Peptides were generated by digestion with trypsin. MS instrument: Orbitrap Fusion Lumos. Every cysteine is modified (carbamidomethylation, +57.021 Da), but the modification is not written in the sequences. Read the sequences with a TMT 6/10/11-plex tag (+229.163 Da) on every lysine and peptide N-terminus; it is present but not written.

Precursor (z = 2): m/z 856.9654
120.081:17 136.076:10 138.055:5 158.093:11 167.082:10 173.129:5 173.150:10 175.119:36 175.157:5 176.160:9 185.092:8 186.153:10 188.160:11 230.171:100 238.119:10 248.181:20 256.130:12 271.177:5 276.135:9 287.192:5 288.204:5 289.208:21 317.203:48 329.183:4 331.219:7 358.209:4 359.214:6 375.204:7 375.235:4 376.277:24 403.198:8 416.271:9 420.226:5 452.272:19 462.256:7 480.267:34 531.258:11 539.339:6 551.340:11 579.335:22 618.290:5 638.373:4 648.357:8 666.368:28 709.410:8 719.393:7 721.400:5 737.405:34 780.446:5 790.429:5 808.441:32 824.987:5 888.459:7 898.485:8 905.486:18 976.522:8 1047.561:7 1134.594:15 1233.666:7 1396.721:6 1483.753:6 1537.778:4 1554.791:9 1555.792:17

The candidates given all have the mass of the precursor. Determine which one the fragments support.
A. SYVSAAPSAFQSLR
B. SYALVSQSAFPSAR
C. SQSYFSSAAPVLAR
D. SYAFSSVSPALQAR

Answer: A (SYVSAAPSAFQSLR).

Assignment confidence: 0.99
Assignments:
  120.08 immonium F
  136.08 immonium Y
  158.09 y1-NH3
  167.08 internal-PS-H2O
  175.12 y1
  185.09 internal-PS
  230.17 whole tag
  238.12 internal-APS-H2O
  256.13 internal-APS
  271.18 y2-NH3
  276.14 internal-FQ
  288.20 y2
  289.21 a1
  317.20 b1
  329.18 internal-QSL
  358.21 y3-NH3
  375.24 y3
  403.20 internal-PSAF
  452.27 a2
  462.26 b2-H2O
  480.27 b2
  531.26 internal-PSAFQ
  551.34 a3
  579.34 b3
  618.29 internal-PSAFQS
  638.37 a4
  648.36 b4-H2O
  666.37 b4
  709.41 a5
  719.39 b5-H2O
  721.40 y6
  737.41 b5
  780.45 a6
  790.43 b6-H2O
  808.44 b6
  888.46 y8-NH3
  976.52 y9
  1047.56 y10
  1134.59 y11
  1233.67 y12
  1396.72 y13